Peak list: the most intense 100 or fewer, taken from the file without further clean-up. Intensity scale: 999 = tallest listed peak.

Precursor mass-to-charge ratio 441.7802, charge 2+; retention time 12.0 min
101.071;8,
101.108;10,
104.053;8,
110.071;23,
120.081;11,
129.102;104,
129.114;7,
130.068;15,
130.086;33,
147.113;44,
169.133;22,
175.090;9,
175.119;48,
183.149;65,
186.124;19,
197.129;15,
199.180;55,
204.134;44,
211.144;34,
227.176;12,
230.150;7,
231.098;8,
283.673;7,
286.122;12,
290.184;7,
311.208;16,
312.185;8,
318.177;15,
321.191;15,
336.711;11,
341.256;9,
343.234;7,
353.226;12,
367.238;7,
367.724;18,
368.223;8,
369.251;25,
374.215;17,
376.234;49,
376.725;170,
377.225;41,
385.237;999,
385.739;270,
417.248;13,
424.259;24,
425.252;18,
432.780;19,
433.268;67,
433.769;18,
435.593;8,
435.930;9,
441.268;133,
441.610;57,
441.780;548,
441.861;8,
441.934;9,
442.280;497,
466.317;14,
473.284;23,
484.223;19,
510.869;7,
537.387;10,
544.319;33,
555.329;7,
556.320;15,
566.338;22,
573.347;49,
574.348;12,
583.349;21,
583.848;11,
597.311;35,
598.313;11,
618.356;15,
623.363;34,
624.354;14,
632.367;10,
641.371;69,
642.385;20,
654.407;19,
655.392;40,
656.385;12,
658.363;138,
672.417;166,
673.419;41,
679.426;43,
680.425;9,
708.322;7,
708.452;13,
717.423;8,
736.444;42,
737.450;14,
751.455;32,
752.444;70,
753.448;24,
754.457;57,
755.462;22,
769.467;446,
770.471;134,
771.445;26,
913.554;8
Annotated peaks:
* 147.113 = y1+
* 204.134 = y2+
* 318.177 = y3+
* 417.248 = y4+
* 573.347 = y5+
* 672.417 = y6+
* 336.711 = y6++
* 769.467 = y7+
* 385.237 = y7++
* 211.144 = b2+
* 466.317 = b4+
* 679.426 = b6+
* 736.444 = b7+
* 129.102 = y1-H2O+
* 130.086 = y1-NH3+
* 186.124 = y2-H2O+
* 556.320 = y5-NH3+
* 655.392 = y6-NH3+
* 752.444 = y7-NH3+
* 376.725 = y7-NH3++
* 183.149 = a2+
* 708.452 = a7+
* 433.268 = parent-NH3++
* 441.780 = parent++
* 169.133 = int(PV-CO)
* 197.129 = int(PV)
* 566.338 = int(PVRVN)
* 623.363 = int(PVRVNG)
* 101.108 = imm K
* 129.114 = imm R
* 377.225 = y7-NH3++ 13C
* 385.739 = y7++ 13C
* 433.769 = parent-NH3++ 13C
* 442.280 = parent++ 13C
* 574.348 = y5+ 13C
* 673.419 = y6+ 13C
* 680.425 = b6+ 13C
* 737.450 = b7+ 13C
* 753.448 = y7-NH3+ 13C
* 770.471 = y7+ 13C
Hits:
1) LPVRVNGK - firm, 99%
Modified residues: none; Elemental formula: C39H71N13O10; Monoisotopic mass: 881.5447 Da; Precursor error: +1.3 ppm; Intensity explained: 76%; Backbone bonds with an ion: 7 of 7

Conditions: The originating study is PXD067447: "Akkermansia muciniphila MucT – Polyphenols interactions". Species: Akkermansia muciniphila ATCC BAA-835. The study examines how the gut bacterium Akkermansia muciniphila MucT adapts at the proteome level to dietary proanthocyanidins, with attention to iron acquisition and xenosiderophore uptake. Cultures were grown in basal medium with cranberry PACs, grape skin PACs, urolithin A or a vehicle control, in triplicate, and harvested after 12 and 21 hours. Conditions of this sample: strain: MucT (ATCC BAA-835); material: cells; medium: basal medium; treatment: vehicle control; time: 21 h. Proteins were digested with trypsin. Acquired on Orbitrap Exploris 480 with HCD.